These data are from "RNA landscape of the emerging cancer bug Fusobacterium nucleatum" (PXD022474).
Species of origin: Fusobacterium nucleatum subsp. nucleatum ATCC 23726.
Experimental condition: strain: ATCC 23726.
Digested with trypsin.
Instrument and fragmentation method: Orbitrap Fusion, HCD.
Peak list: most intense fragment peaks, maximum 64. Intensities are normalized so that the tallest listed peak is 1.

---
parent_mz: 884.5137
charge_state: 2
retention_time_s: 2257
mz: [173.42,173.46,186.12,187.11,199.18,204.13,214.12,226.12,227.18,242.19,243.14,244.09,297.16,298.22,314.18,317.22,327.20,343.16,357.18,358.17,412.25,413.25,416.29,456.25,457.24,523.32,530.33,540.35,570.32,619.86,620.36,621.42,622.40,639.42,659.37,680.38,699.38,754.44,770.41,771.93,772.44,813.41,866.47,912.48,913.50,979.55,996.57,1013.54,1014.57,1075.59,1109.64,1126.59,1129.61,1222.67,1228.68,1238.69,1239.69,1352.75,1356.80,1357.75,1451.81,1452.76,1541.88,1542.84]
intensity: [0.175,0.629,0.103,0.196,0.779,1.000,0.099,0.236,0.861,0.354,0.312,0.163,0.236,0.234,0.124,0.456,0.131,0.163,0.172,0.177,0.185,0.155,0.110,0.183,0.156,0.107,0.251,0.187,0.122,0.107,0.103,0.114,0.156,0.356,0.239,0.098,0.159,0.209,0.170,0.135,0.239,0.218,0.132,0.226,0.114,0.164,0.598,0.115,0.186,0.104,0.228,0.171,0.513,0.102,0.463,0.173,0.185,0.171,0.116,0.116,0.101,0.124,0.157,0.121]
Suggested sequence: ILANKVDEIIENVLKG, high
Modified residues: none | Chemical formula: C79H138N20O25 | Matched intensity: 74% | Bond coverage: 12 of 15 | Protein: Glycosyltransferase, group 1 family protein (HMPREF0397_1952, D5RFG7) | Taxon: Fusobacterium nucleatum | Neutral mass: 1767.013 Da | Residues the ladder does not order: E8-I9, K15-G16
Assigned peaks: {"186.12": "y2-H2O", "187.11": "y2-NH3", "199.18": "a2", "204.13": "y2", "214.12": "int. NV", "227.18": "b2", "242.19": "int. LK", "243.14": "int. NK", "244.09": "int. EN", "298.22": "b3", "314.18": "int. ANK", "317.22": "y3", "327.20": "int. NVL", "343.16": "int. ENV", "412.25": "b4", "413.25": "int. ANKV", "416.29": "y4", "456.25": "int. IENV", "457.24": "int. NKVD", "523.32": "b5-NH3", "530.33": "y5", "540.35": "b5", "619.86": "b11²⁺", "621.42": "b6-H2O", "622.40": "b6-NH3", "639.42": "b6", "659.37": "y6", "754.44": "b7", "772.44": "y7", "866.47": "b8-NH3", "979.55": "b9-NH3", "996.57": "b9", "1014.57": "y9", "1109.64": "b10", "1129.61": "y10", "1228.68": "y11", "1238.69": "b11", "1239.69": "b11+i", "1352.75": "b12", "1356.80": "y12", "1451.81": "b13", "1541.88": "y14"}